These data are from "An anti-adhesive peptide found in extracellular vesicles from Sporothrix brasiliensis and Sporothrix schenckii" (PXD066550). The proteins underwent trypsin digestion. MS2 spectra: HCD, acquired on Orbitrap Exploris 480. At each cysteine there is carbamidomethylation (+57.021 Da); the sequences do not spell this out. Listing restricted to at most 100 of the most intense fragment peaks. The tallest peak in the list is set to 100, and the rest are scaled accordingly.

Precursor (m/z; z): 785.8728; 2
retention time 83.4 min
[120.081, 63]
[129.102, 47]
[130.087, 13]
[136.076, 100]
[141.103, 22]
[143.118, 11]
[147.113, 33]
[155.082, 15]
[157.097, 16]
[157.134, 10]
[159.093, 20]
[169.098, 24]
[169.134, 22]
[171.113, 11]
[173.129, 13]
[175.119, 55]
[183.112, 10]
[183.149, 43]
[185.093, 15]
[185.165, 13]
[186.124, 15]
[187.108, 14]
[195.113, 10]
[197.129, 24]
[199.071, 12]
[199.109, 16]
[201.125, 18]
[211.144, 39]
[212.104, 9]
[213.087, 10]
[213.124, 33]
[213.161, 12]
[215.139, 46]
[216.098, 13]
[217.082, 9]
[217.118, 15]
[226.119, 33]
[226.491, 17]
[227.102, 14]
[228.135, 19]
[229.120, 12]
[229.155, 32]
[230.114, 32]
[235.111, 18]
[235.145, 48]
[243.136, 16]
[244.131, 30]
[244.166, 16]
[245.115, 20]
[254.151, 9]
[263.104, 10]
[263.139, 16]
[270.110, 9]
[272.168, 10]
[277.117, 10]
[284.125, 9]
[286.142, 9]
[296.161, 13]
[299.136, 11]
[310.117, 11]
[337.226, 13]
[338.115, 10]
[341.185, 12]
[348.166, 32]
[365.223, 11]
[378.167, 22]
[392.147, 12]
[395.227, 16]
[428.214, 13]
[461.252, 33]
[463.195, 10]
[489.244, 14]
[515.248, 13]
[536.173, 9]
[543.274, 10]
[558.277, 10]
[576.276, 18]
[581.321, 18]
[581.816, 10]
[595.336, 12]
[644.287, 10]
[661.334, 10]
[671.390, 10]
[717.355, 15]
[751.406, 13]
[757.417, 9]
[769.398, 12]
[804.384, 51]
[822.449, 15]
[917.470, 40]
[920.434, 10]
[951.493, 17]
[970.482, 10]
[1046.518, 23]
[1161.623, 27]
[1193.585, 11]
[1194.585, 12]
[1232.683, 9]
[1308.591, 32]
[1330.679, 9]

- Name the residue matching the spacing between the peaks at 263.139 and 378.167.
  Spacing 115.028 -> aspartate (D), residue mass 115.027.

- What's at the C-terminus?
  Arginine [R].

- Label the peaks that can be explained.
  {"Y immonium": 136.076, "F immonium": 120.081, "y1": 175.119, "y7": 804.384, "a2": 235.145, "y8": 917.470, "y11": 1308.591, "y9": 1046.518, "b3": 378.167, "b2": 263.139, "y6": 717.355, "y4": 489.244, "y9-NH3 2+": 515.248, "y10 13C": 1194.585, "DFE internal": 392.147, "y10": 1193.585}

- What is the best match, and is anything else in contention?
  YVDFEISVENEAR (99%)

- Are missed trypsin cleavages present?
  No missed sites.